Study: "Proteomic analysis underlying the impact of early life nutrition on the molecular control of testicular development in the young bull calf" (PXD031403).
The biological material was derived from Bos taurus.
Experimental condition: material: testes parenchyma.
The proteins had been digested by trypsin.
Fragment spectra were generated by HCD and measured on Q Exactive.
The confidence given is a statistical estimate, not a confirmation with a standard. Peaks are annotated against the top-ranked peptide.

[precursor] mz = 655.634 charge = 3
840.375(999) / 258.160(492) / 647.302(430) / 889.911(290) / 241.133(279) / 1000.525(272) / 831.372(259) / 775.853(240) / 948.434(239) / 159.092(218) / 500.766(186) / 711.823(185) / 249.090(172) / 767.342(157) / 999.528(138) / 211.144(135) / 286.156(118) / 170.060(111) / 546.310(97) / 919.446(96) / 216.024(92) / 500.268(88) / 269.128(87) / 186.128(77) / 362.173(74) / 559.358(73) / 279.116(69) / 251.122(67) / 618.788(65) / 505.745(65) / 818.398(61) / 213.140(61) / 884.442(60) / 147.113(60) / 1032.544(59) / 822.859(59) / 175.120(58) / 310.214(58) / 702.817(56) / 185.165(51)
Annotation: 175.120 = y1, 546.310 = y4, 505.745 = y7++, 618.788 = y9++, 647.302 = y10++, 711.823 = y11++, 775.853 = y12++, 840.375 = y13++, 889.911 = y14++, 286.156 = b2, 702.817 = y11-H2O++, 767.342 = y12-NH3++, 831.372 = y13-H2O++, 258.160 = a2, 159.092 = immonium W
First choice: WVEQEGPEYWDRNTR [very high]
PTMs: none; Molecular formula: C87H121N25O28; Calculated monoisotopic mass: 1963.8813 Da; Explained intensity: 58%; Backbone bonds with an ion: 9 of 14